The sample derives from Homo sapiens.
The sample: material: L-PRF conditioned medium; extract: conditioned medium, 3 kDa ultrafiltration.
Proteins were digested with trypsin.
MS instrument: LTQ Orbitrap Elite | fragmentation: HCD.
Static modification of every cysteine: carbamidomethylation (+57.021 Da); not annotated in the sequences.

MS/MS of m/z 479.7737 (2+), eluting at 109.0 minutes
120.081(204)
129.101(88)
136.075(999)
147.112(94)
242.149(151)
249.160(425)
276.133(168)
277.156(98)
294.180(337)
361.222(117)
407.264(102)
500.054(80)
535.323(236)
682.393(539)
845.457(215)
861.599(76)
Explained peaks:
Imm-F 120.081
y1-H2O+ 129.101
Imm-Y 136.075
y1+ 147.112
internal-GAL 242.149
a2+ 249.160
internal-FGA 276.133
b2+ 277.156
y2+ 294.180
y3+ 407.264
y5+ 535.323
y6+ 682.393
y7+ 845.457
Rank 1: LYFGALFK
Certainty: near certain
Close rivals: nothing close
Modified residues: none | Error: +0.5 ppm | Explained intensity: 93% | Cleavages seen: 6 of 7 | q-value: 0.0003 | From protein: Cas scaffolding protein family member 4 (CASS4, Q9NQ75) | Position in protein: 678-685 | Precursor neutral mass: 957.533 Da